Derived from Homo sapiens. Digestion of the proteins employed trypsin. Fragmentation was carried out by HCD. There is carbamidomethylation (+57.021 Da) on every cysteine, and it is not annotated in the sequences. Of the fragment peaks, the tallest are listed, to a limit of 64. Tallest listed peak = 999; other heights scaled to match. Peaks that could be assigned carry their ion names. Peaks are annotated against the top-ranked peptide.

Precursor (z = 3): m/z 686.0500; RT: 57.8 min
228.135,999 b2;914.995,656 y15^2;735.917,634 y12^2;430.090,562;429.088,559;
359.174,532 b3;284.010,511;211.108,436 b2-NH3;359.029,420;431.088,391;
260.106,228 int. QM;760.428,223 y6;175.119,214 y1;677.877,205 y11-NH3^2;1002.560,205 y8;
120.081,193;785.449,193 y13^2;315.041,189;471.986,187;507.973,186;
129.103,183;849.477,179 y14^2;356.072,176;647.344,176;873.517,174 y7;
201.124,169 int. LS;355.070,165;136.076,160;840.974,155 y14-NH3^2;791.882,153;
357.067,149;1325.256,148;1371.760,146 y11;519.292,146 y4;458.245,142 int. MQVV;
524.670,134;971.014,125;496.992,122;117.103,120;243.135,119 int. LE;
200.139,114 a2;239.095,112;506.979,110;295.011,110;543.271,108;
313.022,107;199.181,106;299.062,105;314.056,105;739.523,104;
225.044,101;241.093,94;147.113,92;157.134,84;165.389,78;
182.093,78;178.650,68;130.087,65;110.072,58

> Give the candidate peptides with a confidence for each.
VQMQVVQQLEIQLSKER 0.98